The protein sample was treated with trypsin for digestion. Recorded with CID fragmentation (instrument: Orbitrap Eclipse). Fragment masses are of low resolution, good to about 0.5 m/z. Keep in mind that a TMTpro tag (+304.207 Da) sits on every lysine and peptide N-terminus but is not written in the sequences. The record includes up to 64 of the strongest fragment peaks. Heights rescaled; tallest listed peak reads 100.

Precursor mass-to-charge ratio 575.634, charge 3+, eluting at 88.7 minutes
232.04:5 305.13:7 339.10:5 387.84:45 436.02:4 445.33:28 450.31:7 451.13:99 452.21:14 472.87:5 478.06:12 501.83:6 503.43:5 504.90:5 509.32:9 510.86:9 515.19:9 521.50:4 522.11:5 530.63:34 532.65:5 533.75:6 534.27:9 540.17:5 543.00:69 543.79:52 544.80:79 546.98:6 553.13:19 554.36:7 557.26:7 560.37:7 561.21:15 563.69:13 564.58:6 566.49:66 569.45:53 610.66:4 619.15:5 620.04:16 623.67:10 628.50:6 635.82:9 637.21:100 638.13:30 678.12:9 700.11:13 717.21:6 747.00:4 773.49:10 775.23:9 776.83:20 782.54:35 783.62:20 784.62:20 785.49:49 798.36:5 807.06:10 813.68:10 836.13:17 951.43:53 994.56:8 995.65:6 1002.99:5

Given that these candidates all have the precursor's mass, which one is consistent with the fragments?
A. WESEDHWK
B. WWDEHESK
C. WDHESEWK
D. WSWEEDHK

Answer: A

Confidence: confident, 99%
Assignments:
ion	m/z
y3²⁺	387.84
y4²⁺	445.33
y1	451.13
y1 M+1	452.21
b6²⁺	544.80
y6²⁺	553.13
prec-H2O³⁺	569.45
y2-H2O	619.15
b2	620.04
y2	637.21
y2 M+1	638.13
b4	836.13
b5	951.43